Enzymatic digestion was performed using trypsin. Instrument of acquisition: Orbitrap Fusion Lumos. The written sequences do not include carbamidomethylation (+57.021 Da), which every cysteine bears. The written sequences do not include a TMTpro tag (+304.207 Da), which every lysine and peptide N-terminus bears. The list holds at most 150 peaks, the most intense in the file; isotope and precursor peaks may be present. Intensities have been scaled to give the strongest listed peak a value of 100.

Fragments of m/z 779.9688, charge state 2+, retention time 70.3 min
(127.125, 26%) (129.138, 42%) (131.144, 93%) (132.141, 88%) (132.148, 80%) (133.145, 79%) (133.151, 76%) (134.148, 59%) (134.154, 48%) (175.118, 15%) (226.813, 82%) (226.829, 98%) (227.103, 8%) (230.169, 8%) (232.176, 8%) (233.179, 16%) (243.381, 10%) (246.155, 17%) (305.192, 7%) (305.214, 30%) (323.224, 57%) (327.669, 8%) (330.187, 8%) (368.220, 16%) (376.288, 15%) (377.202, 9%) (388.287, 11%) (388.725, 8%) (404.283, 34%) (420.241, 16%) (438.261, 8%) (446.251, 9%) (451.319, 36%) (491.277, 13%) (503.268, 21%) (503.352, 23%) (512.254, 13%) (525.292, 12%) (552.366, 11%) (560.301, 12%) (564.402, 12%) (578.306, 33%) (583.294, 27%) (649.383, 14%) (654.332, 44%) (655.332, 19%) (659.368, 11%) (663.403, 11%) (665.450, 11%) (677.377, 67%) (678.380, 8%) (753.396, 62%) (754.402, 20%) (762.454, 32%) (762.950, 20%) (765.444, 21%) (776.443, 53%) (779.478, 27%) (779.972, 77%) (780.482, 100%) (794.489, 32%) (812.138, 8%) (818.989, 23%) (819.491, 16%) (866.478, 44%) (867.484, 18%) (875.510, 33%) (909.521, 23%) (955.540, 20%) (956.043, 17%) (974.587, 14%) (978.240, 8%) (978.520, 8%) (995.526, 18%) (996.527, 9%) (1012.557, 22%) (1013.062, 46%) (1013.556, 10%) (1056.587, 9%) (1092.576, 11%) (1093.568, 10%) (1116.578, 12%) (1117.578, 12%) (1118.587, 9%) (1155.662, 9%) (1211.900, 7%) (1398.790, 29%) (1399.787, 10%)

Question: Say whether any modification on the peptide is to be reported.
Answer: Yes. On the peptide: deamidation on N4.

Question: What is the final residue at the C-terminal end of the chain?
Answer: It is lysine (K).

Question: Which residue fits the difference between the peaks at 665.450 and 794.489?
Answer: The gap comes to 129.039. The residue that fits is glutamate (E), residue mass 129.043.

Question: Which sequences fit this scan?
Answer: VVFN(+0.98)EITK - very strong

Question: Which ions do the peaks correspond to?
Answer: 127.125 is reporter, 129.138 is reporter, 131.144 is reporter, 132.141 is reporter, 132.148 is reporter, 133.145 is reporter, 133.151 is reporter, 134.148 is reporter, 134.154 is reporter, 305.214 is whole tag, 376.288 is a1, 404.283 is b1, 451.319 is y1, 503.352 is b2, 552.366 is y2, 665.450 is y3, 765.444 is b4, 779.972 is prec++, 794.489 is y4, 909.521 is y5, 1056.587 is y6, 1155.662 is y7

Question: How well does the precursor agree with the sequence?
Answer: m/z calculated: 779.9704. Resulting error: -2.1 ppm.